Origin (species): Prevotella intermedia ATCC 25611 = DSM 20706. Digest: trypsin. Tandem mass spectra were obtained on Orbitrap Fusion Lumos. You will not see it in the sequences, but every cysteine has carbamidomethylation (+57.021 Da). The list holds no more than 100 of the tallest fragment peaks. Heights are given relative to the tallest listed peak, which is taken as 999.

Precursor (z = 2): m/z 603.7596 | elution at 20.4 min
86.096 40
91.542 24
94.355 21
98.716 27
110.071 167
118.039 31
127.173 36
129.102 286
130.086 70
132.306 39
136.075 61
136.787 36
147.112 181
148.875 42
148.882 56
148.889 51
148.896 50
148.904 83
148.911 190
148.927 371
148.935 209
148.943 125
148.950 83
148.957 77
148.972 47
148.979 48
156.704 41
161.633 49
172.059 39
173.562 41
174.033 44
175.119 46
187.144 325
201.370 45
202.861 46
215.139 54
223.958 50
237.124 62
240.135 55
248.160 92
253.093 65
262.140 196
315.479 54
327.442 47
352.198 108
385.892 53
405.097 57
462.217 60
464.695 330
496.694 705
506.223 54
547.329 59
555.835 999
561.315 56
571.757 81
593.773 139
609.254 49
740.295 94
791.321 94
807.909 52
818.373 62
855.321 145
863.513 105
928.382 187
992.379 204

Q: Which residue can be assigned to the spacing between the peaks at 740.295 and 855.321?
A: The gap is 115.026, which matches aspartate (D), residue mass 115.027.

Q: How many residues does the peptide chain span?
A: 10 residues long.

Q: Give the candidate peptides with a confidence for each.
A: {"TIHDMM[Oxidation]AEDK": "90%", "TIHDM[Oxidation]MAEDK": "5%"}
These differ only in where the modification sits.

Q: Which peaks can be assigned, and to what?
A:
  86.096 immonium L/I
  110.071 immonium H
  129.102 y1-18
  130.086 y1-17
  147.112 y1
  187.144 a2
  215.139 b2
  262.140 y2
  352.198 b3
  462.217 y4
  464.695 y8-64^2
  496.694 y8^2
  571.757 p-64^2
  609.254 y5
  740.295 y6
  791.321 y7-64
  855.321 y7
  928.382 y8-64
  992.379 y8